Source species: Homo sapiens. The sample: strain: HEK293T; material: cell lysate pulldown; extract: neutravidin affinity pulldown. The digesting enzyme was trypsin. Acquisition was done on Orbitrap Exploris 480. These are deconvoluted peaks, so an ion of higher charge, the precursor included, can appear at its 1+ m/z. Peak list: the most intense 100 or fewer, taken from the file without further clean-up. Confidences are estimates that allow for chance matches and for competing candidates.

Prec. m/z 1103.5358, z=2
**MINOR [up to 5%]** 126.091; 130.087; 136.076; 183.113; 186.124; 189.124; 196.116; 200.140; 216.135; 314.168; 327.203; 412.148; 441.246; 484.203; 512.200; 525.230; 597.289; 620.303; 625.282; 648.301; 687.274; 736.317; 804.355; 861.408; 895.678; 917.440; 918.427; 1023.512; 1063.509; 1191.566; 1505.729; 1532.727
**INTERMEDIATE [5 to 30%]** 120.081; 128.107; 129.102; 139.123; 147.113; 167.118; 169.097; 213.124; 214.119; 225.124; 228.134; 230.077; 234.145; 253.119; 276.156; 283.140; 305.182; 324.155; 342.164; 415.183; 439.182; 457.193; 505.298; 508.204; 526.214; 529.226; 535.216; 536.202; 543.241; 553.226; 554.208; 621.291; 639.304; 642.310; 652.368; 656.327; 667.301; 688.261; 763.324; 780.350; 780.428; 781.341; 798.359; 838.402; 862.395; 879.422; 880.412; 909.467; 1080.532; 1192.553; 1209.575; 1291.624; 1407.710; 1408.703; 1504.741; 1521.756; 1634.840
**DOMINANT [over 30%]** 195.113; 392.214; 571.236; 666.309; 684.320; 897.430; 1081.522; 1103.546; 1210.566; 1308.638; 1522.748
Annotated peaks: none made
First choice: no reliable match